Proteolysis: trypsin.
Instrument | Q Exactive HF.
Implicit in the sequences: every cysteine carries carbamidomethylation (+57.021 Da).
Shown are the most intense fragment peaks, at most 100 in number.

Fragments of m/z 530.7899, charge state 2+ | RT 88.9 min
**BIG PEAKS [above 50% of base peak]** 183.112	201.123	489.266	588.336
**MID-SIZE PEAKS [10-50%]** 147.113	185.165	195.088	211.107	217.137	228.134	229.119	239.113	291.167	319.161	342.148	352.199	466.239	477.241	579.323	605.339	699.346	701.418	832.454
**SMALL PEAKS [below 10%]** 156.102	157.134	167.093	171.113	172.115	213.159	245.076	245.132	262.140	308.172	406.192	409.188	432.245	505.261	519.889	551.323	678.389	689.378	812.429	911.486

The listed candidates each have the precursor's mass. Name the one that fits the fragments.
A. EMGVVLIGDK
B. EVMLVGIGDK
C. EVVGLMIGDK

B, which is EVMLVGIGDK.

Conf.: 0.99
Annotated peaks: y(1) 147.11, int. GI 171.11, int. LV-CO 185.17, a(2) 201.12, b(2)-H2O 211.11, int. LV 213.16, int. ML-CO 217.14, int. GIG 228.13, b(2) 229.12, int. ML 245.13, y(2) 262.14, y(3) 319.16, b(3)-H2O 342.15, y(4) 432.25, y(5) 489.27, y(6) 588.34, y(7) 701.42, y(8) 832.45